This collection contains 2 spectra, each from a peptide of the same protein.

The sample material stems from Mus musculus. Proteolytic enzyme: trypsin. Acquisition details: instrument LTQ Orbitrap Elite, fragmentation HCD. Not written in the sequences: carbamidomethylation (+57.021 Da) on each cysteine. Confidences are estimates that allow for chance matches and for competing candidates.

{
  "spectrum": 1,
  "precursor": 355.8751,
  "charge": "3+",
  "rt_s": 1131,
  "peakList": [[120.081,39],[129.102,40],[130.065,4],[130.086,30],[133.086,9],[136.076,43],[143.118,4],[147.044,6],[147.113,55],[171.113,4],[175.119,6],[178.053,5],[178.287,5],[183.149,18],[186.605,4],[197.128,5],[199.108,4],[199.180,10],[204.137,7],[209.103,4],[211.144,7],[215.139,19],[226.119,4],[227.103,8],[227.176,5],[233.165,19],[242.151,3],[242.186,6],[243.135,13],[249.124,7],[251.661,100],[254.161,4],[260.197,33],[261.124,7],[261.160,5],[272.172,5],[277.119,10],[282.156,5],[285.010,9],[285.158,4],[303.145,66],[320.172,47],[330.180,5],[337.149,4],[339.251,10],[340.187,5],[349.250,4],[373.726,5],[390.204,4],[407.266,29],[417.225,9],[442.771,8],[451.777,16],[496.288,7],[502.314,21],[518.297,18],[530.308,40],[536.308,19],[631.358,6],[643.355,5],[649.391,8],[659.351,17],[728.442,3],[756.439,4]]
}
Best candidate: YRPLEFLK
Conf.: 99%
Peak labels: 120.08 F immonium | 129.10 y1-H2O | 130.09 y1-NH3 | 136.08 Y immonium | 147.11 y1 | 183.15 internal PL-CO | 204.14 y3(2+) | 211.14 internal PL | 215.14 internal LE-CO | 233.17 internal FL-CO | 242.19 y2-H2O | 243.14 internal LE | 249.12 internal EF-CO | 254.16 internal RP | 260.20 y2 | 261.16 internal FL | 277.12 internal EF | 303.15 b2-NH3 | 320.17 b2 | 330.18 b5(2+) | 340.19 internal PLE | 373.73 y6(2+) | 390.20 internal LEF | 407.27 y3 | 417.23 b3 | 442.77 y7-H2O(2+) | 451.78 y7(2+) | 496.29 internal RPLE | 502.31 a4 | 518.30 y4-H2O | 530.31 b4 | 536.31 y4 | 631.36 a5 | 649.39 y5 | 659.35 b5 | 728.44 y6-H2O

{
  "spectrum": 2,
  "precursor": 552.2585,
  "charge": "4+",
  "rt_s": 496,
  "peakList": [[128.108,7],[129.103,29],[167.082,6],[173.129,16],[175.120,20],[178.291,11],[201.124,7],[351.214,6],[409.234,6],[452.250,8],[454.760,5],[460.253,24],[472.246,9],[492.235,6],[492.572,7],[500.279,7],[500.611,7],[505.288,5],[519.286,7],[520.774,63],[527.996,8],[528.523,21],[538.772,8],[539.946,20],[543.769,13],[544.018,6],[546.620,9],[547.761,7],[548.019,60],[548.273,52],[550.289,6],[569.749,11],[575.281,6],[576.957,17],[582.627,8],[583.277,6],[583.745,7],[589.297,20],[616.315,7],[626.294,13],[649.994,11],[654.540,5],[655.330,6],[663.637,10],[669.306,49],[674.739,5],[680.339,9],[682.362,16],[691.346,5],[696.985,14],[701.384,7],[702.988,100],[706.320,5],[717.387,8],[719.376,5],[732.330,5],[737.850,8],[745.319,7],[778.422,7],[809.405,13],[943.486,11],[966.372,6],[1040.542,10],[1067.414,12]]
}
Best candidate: VTEMRDHCHPPEKEGLDR
Conf.: 99%
Peak labels: 173.13 a2 | 175.12 y1 | 201.12 b2 | 452.25 internal PPEK | 460.25 y4 | 472.25 y8(2+) | 492.24 y12(3+) | 492.57 y12(3+) iso1 | 520.77 y9(2+) | 547.76 precursor-H2O(4+) | 583.75 b9(2+) | 589.30 y5 | 626.29 y15(3+) | 702.99 y17(3+) | 717.39 y6 | 732.33 b6 | 737.85 y12(2+) | 745.32 b12(2+) | 943.49 y8 | 1040.54 y9

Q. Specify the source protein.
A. FLYWCH-type zinc finger-containing protein 1 (Flywch1, Q8CI03).

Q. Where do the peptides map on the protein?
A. VTEMRDHCHPPEKEGLDR (142-159), YRPLEFLK (230-237).

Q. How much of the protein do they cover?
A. 26/673 residues (4%).